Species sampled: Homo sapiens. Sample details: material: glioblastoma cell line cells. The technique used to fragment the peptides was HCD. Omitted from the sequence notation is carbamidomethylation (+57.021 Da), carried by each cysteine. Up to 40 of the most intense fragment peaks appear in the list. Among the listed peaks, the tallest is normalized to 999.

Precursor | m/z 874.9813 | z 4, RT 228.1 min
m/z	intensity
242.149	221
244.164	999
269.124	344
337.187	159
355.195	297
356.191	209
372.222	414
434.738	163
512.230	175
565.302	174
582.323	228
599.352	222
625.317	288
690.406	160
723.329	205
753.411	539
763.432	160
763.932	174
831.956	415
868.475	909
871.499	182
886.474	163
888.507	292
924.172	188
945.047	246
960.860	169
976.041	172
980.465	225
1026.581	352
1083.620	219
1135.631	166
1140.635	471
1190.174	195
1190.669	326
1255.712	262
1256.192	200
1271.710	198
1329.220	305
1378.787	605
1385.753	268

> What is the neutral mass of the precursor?
From (m/z − 1.00728) × 4 we get 3495.896 Da.

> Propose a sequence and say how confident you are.
1. [+43.0058]-SLKNLQLDYVDLYLIHFPVSVKPGEEVIPK - probable, 95%

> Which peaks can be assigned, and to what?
{"242.149": "internal-LQ", "244.164": "y2", "355.195": "b3-NH3", "356.191": "internal-NLQ", "372.222": "b3", "434.738": "y8^2", "512.230": "internal-PGEEV", "582.323": "b5-NH3", "599.352": "b5", "625.317": "internal-PGEEVI", "753.411": "y7-H2O", "763.432": "y14^2", "763.932": "y14^2+i", "831.956": "y15^2", "868.475": "y8", "886.474": "y23^3", "888.507": "y16^2", "924.172": "y24^3", "945.047": "y17^2", "1026.581": "y18^2", "1140.635": "y20^2", "1190.174": "y21^2", "1190.669": "y21^2+i", "1271.710": "y22^2", "1329.220": "y23^2", "1378.787": "y13", "1385.753": "y24^2"}

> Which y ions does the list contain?
y2, y8, y13, y14, y15, y16, y17, y18, y20, y21, y22, y23 and y24.

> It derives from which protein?
Aldo-keto reductase family 1 member C1 (AKR1C1, Q04828), residues 102 to 131; it is shared, with other genes numbering 1.

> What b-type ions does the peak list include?
b3 and b5.

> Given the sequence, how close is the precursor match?
The calculated m/z equals 874.9827; accordingly, the error equals -1.6 ppm.